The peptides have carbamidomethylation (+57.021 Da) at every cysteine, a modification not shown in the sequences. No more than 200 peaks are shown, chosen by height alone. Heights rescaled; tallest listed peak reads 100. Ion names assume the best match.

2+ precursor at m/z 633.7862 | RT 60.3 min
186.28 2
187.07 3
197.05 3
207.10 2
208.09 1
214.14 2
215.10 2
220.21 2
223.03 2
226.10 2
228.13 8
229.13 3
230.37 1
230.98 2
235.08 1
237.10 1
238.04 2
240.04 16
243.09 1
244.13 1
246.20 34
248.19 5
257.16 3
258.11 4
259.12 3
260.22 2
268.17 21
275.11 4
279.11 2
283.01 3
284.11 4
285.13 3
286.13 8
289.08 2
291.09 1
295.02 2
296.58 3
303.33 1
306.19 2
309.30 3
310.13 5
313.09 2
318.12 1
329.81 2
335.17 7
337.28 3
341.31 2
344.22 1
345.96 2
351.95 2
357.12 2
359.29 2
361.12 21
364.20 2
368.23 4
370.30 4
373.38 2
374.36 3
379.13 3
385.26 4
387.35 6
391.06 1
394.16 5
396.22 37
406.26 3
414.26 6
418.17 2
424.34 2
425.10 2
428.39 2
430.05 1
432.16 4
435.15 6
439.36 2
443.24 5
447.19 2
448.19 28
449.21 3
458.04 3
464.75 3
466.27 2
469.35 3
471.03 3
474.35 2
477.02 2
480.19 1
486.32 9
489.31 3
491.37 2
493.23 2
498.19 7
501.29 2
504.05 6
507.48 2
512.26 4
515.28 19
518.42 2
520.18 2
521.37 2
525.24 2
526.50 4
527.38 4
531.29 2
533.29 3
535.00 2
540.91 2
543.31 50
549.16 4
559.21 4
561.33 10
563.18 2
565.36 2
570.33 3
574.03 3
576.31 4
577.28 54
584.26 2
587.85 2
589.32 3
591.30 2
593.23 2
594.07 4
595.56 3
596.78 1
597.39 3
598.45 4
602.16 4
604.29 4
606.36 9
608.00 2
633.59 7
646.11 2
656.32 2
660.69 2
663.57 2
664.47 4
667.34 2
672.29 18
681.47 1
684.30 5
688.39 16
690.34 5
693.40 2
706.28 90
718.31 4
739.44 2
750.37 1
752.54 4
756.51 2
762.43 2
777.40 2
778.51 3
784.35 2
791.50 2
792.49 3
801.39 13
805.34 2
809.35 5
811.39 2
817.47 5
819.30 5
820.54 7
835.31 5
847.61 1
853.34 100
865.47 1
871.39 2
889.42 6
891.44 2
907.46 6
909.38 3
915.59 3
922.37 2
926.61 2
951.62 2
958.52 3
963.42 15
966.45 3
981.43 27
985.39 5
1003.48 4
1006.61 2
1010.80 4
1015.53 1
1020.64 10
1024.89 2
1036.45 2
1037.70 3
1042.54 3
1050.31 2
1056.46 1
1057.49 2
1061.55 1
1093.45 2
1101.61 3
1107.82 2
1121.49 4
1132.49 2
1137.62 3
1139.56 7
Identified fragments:
ion	m/z
y2	246.20
y3	361.12
y4	448.19
y5	577.28
y6	706.28
y7	853.34
y8	981.43
b2	187.07
b3	286.13
b4	414.26
b5	561.33
b6	690.34
b7	819.30
y2-H2O	228.13
y5-H2O	559.21
y7-H2O	835.31
y8-H2O	963.42
b3-H2O	268.17
b4-H2O	396.22
b5-H2O	543.31
b6-H2O	672.29
b7-H2O	801.39
a3	258.11
y4 isotope	449.21
What it could be:
* EGVQFEESDAR (confident)
Modified residues: none
Precursor error: +4.3 ppm
Share of listed intensity explained: 51%
Order taken from the database: E1-G2, A10-R11

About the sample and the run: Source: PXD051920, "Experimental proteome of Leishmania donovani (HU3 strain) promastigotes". Sample source (organism): Leishmania donovani. Conditions of this sample: strain: HU3; material: promastigote cells; time: mid-logarithmic growth phase; medium: RPMI with 10% fetal bovine serum and hemin. The protein sample was treated with trypsin for digestion. Measured on LTQ Orbitrap Velos. Expect fragment mass errors of up to 0.5 m/z.